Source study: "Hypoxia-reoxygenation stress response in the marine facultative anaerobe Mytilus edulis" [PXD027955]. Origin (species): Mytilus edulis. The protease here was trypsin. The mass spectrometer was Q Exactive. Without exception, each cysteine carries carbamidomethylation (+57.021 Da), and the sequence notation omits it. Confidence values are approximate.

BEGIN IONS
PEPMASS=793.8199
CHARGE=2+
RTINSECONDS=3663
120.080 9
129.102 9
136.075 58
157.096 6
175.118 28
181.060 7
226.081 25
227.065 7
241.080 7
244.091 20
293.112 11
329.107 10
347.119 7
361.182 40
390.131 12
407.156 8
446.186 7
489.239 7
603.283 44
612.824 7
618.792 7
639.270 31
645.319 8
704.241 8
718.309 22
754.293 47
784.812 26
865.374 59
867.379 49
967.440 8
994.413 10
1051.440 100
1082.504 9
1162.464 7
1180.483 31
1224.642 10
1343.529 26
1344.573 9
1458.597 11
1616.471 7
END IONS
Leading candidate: QDYEGEFDNQGER [99%]
PTMs: none
Theoretical neutral mass: 1585.6281 Da
Mass error: -1.8 ppm
Matched intensity: 68%
Neutral mass: 1585.625 Da
Fragment annotation:
120.080 → immonium F
136.075 → immonium Y
175.118 → y1
226.081 → b2-18
227.065 → b2-17
244.091 → b2
293.112 → int YE
361.182 → y3
390.131 → b3-17
407.156 → b3
489.239 → y4
603.283 → y5
704.241 → b6-18
718.309 → y6
784.812 → p-18^2
865.374 → y7
994.413 → y8
1051.440 → y9
1162.464 → y10-18
1180.483 → y10
1343.529 → y11